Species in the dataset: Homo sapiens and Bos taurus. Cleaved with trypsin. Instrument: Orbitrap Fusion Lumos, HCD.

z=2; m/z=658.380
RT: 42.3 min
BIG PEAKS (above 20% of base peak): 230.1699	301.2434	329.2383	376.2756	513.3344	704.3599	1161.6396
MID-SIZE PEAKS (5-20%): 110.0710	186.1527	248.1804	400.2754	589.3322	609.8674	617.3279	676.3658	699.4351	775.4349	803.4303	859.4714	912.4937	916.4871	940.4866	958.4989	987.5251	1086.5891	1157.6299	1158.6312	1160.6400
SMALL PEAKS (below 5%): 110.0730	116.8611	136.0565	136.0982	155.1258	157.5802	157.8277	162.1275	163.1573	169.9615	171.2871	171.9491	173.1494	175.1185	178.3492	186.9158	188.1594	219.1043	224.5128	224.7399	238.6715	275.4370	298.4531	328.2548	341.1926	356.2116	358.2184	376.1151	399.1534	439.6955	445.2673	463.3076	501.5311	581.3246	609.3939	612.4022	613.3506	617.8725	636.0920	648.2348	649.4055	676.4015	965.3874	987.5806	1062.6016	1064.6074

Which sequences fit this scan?
#1 (tmt)-VAGC(cam)SVHK(tmt), confident

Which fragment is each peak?
376.2756 y1, 513.3344 y2, 612.4022 y3, 699.4351 y4, 859.4714 y5, 916.4871 y6, 987.5251 y7, 329.2383 b1, 400.2754 b2, 617.3279 b4, 704.3599 b5, 803.4303 b6, 940.4866 b7, 301.2434 a1, 589.3322 a4, 676.3658 a5, 775.4349 a6, 912.4937 a7, 110.0710 immonium H, 230.1699 cleaved tag

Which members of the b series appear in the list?
b1, b2, b4, b5, b6 and b7.